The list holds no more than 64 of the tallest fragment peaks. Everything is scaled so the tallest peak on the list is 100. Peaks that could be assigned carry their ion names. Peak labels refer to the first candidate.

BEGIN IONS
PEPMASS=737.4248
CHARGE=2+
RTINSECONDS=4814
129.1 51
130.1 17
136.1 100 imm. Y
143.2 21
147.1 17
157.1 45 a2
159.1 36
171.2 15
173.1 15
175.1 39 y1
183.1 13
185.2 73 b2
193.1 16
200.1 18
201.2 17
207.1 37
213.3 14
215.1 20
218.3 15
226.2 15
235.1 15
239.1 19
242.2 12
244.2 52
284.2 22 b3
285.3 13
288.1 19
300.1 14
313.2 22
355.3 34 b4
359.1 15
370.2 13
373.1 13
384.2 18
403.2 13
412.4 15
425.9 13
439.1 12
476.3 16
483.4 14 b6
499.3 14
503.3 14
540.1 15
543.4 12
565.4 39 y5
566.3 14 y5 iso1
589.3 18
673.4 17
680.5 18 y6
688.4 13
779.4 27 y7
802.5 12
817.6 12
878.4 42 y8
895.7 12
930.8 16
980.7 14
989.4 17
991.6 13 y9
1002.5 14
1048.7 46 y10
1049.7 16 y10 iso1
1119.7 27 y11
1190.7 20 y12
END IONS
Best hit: AIVAAGLVVDGGIYR - very strong
Theoretical neutral mass: 1472.8351 Da

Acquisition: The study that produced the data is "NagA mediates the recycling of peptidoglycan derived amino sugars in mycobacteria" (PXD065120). Sample: Mycolicibacterium smegmatis. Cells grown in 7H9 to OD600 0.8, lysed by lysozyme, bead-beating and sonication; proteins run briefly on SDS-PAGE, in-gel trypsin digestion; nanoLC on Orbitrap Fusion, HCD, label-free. Sample details: material: whole cells; medium: Middlebrook 7H9; time: mid-exponential phase (OD600 0.8); genotype: wild type. The proteins had been digested by trypsin. Spectra were acquired on Orbitrap Fusion. Expect fragment mass errors of up to 0.5 m/z.